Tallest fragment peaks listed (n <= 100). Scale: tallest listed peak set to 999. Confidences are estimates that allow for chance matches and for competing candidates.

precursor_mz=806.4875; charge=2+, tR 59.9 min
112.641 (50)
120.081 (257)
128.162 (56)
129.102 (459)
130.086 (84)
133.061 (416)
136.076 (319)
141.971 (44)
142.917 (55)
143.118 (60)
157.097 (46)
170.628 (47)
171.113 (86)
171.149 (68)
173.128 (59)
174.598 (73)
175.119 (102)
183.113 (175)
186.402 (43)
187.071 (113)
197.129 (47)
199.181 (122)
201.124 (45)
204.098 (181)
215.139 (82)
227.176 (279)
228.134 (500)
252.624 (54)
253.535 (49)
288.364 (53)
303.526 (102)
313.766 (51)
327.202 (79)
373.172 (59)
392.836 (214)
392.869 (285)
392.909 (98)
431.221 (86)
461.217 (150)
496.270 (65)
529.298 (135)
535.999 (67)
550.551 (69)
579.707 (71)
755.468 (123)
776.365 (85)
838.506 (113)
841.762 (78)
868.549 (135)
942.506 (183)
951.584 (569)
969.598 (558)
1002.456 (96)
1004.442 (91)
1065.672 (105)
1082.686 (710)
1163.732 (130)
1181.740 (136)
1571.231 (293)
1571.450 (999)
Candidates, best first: {"ILLKGETITLVQVAN": "99%"}
Modifications: none | Formula: C73H130N18O22 | Monoisotopic mass: 1610.9607 Da | Error: -0.2 ppm | Explained intensity: 37% | Cleavages seen: 8 of 14 | From protein: Small nuclear ribonucleoprotein E (A0A3Q0KUZ7) | Precursor neutral mass: 1610.960 Da | Order taken from the database: L3-T7, Q12-V13
Peak identities:
m/z 1082.686: b(10)
m/z 951.584: b(9)-18
m/z 969.598: b(9)
m/z 133.061: y(1)
m/z 227.176: b(2)
m/z 204.098: y(2)
m/z 1181.740: b(11)
m/z 868.549: b(8)
m/z 1163.732: b(11)-18
m/z 755.468: b(7)
m/z 199.181: a(2)
m/z 187.071: y(2)-17
m/z 431.221: y(4)
m/z 327.202: internal-VQV

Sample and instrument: Sampled organism(s): Schistosoma mansoni. Sample conditions: material: esophageal fragment; time: adult, 45 days after mouse infection. The digest was prepared with trypsin.